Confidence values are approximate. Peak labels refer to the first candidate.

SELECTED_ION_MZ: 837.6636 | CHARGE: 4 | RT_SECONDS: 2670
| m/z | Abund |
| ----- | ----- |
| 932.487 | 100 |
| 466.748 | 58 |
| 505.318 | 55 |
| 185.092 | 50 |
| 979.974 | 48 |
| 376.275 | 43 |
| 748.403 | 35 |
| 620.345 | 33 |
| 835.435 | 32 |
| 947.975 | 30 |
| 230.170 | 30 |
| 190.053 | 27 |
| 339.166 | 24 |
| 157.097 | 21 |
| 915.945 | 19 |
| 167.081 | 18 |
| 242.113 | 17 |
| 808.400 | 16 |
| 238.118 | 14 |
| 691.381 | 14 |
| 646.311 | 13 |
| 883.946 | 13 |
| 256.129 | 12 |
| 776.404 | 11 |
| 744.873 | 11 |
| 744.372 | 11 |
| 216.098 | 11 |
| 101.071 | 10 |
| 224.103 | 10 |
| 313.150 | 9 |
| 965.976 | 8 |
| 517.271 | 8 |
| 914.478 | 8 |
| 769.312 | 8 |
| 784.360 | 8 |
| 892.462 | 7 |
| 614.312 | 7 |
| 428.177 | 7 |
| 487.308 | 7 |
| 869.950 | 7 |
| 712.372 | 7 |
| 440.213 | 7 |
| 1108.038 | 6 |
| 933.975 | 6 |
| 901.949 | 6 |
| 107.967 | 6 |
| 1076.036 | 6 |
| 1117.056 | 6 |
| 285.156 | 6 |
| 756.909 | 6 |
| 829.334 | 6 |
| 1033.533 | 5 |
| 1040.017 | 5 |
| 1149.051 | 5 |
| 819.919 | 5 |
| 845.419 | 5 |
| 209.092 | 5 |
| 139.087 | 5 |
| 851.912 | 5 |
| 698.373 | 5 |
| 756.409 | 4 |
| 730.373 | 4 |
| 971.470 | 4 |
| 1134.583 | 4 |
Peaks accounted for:
y1	376.275
y2	505.318
y3	620.345
y4	691.381
y5	748.403
y6	835.435
y7	932.487
y7^2	466.748
y8	1033.533
y8^2	517.271
y9	1134.583
b1	190.053
b9^2	646.311
b11^2	744.372
b12^2	808.400
b13^2	851.912
b14^2	915.945
b15^2	979.974
y2-H2O	487.308
y7-H2O	914.478
b7-CH4SO	769.312
b15-NH3^2	971.470
b19-H2O^2	1149.051
PS-CO internal	157.097
PS-H2O internal	167.081
PS internal	185.092
QS internal	216.098
PSG-H2O internal	224.103
PSA-H2O internal	238.118
PSG internal	242.113
PSA internal	256.129
QPS internal	313.150
PSGAD internal	428.177
immonium Q	101.071
intact tag	230.170
b11^2 13C	744.873
Best candidate: (+42.01)-M(+15.99)EEGGRDK(+229.16)TPVQSQQPSATTPSGADEK(+229.16) - 99%
PTMs: acetylation on the N-terminus, oxidation on M1, a TMT 6/10/11-plex tag on K8 and a TMT 6/10/11-plex tag on K27
Molecular formula: C132[13C]8H229N37[15N]2O53S
Calculated monoisotopic mass: 3346.6353 Da
Matched intensity: 78%
Bond coverage: 16 of 26
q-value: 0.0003
Protein match: 26S proteasome non-ATPase regulatory subunit 2 (Psmd2, Q8VDM4)
Protein positions: 1-27
Observed mass: 3346.625 Da
Residues the ladder does not order: E2-T9, P10-V11, P16-A18

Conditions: Sample species: Mus musculus. Conditions of this sample: material: CD4+ T cell blasts; extract: streptavidin affinity purification; mixed: p110δ-AviTag vs control pull-down, unstimulated vs TCR-stimulated. The digestion used trypsin. Measured on Q Exactive Plus (HCD).